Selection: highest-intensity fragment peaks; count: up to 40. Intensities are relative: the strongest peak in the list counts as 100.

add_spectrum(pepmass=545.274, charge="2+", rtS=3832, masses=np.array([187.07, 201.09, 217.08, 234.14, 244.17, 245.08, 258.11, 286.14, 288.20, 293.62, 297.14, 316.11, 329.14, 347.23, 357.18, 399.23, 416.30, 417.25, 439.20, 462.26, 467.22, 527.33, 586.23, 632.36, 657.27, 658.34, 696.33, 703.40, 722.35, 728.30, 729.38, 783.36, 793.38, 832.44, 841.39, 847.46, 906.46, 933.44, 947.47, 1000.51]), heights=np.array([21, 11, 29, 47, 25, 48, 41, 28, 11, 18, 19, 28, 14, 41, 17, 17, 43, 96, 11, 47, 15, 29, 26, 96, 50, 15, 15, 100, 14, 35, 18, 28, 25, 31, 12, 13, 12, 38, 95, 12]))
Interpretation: AADEAGIDLSK
Estimated confidence: 0.99
Other candidates: n/a
Mods: none | Formula: C45H76N12O19 | Intensity explained: 44% | Bonds covered: 7 of 10 | From protein: Phosphate acetyl/butyryltransferase family protein (CT1085, Q8KDG5) | Residues: 81-91 | Precursor neutral mass: 1088.533 Da
Fragment matches:
703.40 y7
632.36 y6
947.47 y9
234.14 y2
462.26 y4
347.23 y3
258.11 b3
832.44 y8
316.11 int. ADE
286.14 int. GID
357.18 int. AGID
Apparently also in the isolation window: THEAM(+15.99)AALAETM(+15.99)TPK (3+), giving y2 244.17, b4 439.20, b5 586.23, b6 657.27, b7 728.30, y7 793.38, b8 841.39, y8 906.46

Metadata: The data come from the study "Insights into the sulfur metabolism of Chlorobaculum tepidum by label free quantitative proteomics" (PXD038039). Organism of origin: Chlorobaculum tepidum TLS. Experimental condition: material: whole cell lysate; time: 20 hours post incubation. Protein cleavage by trypsin. The method of fragmentation was HCD.